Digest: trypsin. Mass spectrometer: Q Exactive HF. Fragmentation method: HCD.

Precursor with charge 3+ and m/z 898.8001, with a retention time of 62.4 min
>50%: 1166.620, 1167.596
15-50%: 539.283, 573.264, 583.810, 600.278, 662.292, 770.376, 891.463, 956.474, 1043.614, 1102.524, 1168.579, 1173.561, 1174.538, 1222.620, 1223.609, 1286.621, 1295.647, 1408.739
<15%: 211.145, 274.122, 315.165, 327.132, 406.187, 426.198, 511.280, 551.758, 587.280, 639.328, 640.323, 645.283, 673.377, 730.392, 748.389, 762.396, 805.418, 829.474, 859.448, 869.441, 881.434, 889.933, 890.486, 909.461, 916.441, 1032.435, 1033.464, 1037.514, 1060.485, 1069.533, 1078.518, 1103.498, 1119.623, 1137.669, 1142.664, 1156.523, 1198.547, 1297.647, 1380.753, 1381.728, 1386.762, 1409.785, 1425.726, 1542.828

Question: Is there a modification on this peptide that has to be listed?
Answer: Yes, the following: carbamidomethylation on H21 and carbamidomethylation on C23.

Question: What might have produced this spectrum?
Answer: LPDNVTFEEGALIEPLSVGIH[+57.0215]AC[+57.0215]R
Estimated confidence: good

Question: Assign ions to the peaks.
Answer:
| m/z | ion |
|---|---|
| 211.15 | b2 |
| 315.17 | int(NVT) |
| 327.13 | int(PDN) |
| 406.19 | y3 |
| 426.20 | int(PDNV) |
| 539.28 | b5 |
| 583.81 | y10(2+) |
| 600.28 | y4 |
| 639.33 | y11-H2O(2+) |
| 640.32 | b6 |
| 770.38 | y6 |
| 869.44 | y7 |
| 916.44 | b8 |
| 956.47 | y8 |
| 1069.53 | y19-H2O(2+) |
| 1102.52 | b10 |
| 1156.52 | b11-NH3 |
| 1166.62 | y10 |
| 1173.56 | b11 |
| 1286.62 | b12 |
| 1295.65 | y11 |
| 1408.74 | y12 |